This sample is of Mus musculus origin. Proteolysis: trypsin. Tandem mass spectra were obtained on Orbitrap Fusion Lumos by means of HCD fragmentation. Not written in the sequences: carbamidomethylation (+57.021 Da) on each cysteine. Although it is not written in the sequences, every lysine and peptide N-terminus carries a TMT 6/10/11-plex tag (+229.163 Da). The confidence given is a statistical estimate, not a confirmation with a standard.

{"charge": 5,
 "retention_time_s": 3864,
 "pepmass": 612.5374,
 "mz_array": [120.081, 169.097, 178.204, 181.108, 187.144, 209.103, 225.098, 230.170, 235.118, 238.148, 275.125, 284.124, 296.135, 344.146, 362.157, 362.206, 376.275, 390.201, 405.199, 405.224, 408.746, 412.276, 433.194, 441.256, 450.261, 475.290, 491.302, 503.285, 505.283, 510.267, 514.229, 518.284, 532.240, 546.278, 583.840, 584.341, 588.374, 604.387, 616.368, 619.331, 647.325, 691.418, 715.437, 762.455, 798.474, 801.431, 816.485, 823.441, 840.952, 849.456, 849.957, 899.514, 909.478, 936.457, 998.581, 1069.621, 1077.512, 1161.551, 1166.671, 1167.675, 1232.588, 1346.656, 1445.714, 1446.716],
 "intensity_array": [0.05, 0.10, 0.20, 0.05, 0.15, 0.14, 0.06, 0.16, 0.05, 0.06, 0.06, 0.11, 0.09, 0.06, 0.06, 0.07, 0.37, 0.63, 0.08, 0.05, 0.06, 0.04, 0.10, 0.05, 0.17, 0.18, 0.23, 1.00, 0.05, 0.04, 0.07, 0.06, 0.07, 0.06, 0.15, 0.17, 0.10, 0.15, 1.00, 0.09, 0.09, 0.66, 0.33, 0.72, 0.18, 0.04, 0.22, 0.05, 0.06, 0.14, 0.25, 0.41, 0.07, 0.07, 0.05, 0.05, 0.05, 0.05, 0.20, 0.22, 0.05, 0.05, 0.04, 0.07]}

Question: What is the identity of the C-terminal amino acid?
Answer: It is lysine (K).

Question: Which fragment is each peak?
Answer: imm(F) (120.081), int(PA) (169.097), int(HA-CO) (181.108), int(HA) (209.103), int(SH) (225.098), intact tag (230.170), int(HP) (235.118), int(HH) (275.125), int(PAD) (284.124), int(ASH) (296.135), int(SHH-H2O) (344.146), int(SHH) (362.157), a1 (362.206), y1 (376.275), b1 (390.201), int(PAVH) (405.224), int(ASHH) (433.194), y6-H2O^2 (441.256), y6^2 (450.261), a2 (475.290), y2 (491.302), b2 (503.285), int(PADFT) (532.240), y9^2 (583.840), y9^2 M+1 (584.341), a3 (588.374), y3 (604.387), b3 (616.368), y4 (691.418), b4 (715.437), y5 (762.455), b5-H2O (798.474), b5 (816.485), y14^2 (849.456), y14^2 M+1 (849.957), y6 (899.514), y15-NH3^2 (909.478), y7 (998.581), y8 (1069.621), y9 (1166.671), y9 M+1 (1167.675)

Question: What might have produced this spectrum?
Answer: CLLVTLASHHPADFTPAVHASLDK
Probability: 0.99